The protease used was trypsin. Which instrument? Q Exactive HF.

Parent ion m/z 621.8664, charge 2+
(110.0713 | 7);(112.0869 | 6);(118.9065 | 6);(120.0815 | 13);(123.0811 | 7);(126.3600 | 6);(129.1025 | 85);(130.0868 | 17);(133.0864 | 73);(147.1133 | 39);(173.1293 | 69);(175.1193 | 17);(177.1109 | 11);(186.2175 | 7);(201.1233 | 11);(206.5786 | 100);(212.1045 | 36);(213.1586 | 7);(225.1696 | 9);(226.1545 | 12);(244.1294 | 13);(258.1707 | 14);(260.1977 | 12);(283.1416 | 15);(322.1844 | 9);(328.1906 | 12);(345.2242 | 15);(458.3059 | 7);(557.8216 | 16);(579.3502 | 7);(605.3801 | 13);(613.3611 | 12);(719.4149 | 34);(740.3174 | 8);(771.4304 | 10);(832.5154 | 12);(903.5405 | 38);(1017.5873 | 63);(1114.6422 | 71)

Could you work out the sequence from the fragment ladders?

Precursor (2+) at m/z 621.8664: neutral mass 1241.718 Da.

Beginning at water plus a proton (19.018), read the y ions from the C-terminus:
y1 175.1193: +156.1015 = R
y3 345.2242: +170.1049 = possibly A + V, or G + L/I
y4 458.3059: +113.0817 = L/I
y5 605.3801: +147.0742 = F
y6 719.4149: +114.0348 = N
y7 832.5154: +113.1005 = L/I
y8 903.5405: +71.0251 = A
y9 1017.5873: +114.0468 = N
y10 1114.6422: +97.0549 = P
Mass difference, last y ion to MH+: 128.08 = K

Combined: KPNALNFL[gap 170.1049]R. These steps give only the mass of each gap. I and L are not distinguished.

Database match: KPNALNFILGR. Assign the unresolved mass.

Gap 170.1049 -> LG (170.106)
Calculated mass 1241.724 Da; observed 1241.718 Da.

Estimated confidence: very likely, 90%
Annotation:
175.1193	y1 +R
345.2242	y3 +LG
458.3059	y4 +I
605.3801	y5 +F
719.4149	y6 +N
832.5154	y7 +L
903.5405	y8 +A
1017.5873	y9 +N
1114.6422	y10 +P
557.8216	y10 2+
226.1545	b2 +KP
322.1844	b3-H2O
613.3611	parent-NH3 2+
283.1416	internal PNA
112.0869	immonium R-NH3
120.0815	immonium F